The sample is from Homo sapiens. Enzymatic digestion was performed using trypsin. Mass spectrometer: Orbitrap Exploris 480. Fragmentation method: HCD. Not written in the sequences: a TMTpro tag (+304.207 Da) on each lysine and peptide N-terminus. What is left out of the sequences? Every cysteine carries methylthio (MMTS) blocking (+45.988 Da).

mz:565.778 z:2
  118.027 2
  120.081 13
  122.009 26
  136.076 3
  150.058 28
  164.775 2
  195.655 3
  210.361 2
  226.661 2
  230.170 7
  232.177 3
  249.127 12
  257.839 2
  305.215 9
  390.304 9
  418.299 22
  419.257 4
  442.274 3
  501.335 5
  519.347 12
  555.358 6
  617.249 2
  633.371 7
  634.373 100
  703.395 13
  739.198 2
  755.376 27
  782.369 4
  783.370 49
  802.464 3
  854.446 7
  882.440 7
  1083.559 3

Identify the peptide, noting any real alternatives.
LTDCVVM
Match confidence: 99%

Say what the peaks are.
y1 (150.058); y2 (249.127); whole tag (305.215); a1 (390.304); b1 (418.299); b2-H2O (501.335); b2 (519.347); b3 (634.373); a4 (755.376); b4 (783.370); a5 (854.446); b5 (882.440)

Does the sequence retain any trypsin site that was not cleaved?
No missed sites.

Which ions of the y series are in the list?
y1 and y2.

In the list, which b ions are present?
b1, b2, b3, b4 and b5.

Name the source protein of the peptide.
Heterogeneous nuclear ribonucleoprotein A1 (HNRNPA1, P09651), residues 40 to 46; number of other genes with the same peptide: 4.